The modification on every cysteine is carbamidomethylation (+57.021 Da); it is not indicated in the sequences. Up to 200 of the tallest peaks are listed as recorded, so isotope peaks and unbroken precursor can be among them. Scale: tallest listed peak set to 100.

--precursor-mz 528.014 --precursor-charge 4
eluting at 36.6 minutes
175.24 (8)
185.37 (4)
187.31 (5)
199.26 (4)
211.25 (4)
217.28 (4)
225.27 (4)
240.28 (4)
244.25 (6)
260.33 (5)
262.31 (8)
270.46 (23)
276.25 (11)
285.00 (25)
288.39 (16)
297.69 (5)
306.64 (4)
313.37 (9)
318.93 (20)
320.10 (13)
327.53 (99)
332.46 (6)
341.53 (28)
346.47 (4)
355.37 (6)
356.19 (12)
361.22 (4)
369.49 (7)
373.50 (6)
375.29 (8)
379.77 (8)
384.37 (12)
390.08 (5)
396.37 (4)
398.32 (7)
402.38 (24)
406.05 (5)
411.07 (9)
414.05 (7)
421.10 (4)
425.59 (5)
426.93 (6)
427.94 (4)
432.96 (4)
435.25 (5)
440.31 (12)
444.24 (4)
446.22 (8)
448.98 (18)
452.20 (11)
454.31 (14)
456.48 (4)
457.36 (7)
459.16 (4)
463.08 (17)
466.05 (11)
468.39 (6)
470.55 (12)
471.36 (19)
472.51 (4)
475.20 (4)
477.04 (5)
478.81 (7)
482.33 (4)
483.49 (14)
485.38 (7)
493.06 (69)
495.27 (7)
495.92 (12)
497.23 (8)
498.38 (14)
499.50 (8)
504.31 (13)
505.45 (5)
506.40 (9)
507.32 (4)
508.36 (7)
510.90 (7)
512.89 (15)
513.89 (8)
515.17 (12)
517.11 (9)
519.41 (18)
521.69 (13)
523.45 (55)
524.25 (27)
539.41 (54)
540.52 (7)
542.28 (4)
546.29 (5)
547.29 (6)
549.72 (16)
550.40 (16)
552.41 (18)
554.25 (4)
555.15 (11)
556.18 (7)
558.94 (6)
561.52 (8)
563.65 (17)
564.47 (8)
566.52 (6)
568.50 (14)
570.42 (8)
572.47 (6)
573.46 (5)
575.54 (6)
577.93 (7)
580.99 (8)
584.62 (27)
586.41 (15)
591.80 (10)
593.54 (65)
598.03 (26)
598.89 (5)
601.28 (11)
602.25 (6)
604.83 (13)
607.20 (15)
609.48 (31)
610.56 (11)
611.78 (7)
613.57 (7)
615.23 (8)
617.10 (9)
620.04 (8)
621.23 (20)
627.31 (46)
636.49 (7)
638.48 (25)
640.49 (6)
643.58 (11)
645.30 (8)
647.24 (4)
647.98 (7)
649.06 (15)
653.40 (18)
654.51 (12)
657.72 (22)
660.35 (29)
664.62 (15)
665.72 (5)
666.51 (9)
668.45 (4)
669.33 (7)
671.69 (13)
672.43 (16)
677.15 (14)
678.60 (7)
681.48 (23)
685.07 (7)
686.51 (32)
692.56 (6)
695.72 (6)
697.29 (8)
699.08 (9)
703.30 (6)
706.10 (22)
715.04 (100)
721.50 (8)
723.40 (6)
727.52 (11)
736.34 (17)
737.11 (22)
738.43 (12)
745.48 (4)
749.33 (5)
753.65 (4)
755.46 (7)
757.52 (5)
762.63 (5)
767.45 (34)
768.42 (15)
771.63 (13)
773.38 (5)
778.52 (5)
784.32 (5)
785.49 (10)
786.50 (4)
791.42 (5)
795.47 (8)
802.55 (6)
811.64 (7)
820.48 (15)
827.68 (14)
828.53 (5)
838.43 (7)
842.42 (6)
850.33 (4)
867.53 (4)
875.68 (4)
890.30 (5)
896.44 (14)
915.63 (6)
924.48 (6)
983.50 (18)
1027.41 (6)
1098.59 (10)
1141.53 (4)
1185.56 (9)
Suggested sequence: KREGPIGGESDSEEVHNIR 99%
Mods: none | Theoretical neutral mass: 2108.0247 Da | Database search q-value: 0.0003 | Taxon: Pogona vitticeps | Order taken from the database: K1-G4
Peak assignments:
y1	175.24
y2	288.39
b6 2+	341.53
y3	402.38
b9 2+	463.08
b4	471.36
b4 isotope	472.51
b10 2+	506.40
p-H2O 4+	523.45
y4	539.41
y4 isotope	540.52
y10 2+	593.54
y5	638.48
b6	681.48
y12 2+	686.51
y13 2+	715.04
b7-NH3	721.50
b14 2+	736.34
b7	738.43
y6	767.45
y6 isotope	768.42
y14 2+	771.63
b8	795.47
y7	896.44
b9	924.48
y8	983.50
y9	1098.59
y10	1185.56

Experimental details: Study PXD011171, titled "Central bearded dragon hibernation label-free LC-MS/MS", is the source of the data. The specimen is from Pogona vitticeps. The peptides result from digestion with trypsin. What were the spectra measured on? Orbitrap Fusion Lumos. The fragment scans are low resolution (about ±0.5 m/z).